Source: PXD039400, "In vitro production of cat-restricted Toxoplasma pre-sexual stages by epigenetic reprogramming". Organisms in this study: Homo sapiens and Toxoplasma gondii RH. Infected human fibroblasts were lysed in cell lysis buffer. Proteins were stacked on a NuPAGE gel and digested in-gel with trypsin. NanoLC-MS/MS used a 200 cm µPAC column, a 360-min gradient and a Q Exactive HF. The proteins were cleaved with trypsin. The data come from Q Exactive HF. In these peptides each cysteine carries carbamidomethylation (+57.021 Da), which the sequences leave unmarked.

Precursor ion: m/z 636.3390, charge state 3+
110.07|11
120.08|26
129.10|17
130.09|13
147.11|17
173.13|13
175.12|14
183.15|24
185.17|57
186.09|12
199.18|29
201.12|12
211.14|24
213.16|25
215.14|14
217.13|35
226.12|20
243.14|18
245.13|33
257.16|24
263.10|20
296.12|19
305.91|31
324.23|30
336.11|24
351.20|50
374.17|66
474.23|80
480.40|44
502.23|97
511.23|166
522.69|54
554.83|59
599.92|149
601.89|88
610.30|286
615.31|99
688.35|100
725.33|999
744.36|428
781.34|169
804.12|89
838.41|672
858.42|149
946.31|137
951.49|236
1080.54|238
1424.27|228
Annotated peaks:
- y1 +K, 147.11
- y3 +GF, 351.20
- y4 +C, 511.23
- y5 +V, 610.30
- y6 +D, 725.33
- y7 +L, 838.41
- y8 +L, 951.49
- y9 +E, 1080.54
- b2 +VL, 213.16
- y1-H2O, 129.10
- y1-NH3, 130.09
- a2, 185.17
- LP-CO internal, 183.15
- LP internal, 211.14
- LE-CO internal, 215.14
- PF-CO internal, 217.13
- LE internal, 243.14
- PF internal, 245.13
- PFE internal, 374.17
- PFEGA internal, 502.23
- PFEGAL internal, 615.31
- imm(F), 120.08
Sequence: VLPFEGALELLDVCGFK (0.99)
Calculated mass: 1905.9910 Da; Backbone bonds with an ion: 9 of 16; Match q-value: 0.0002; Taxon: Toxoplasma gondii; Order not shown by the fragments: V1-L2, P3-L8, G15-F16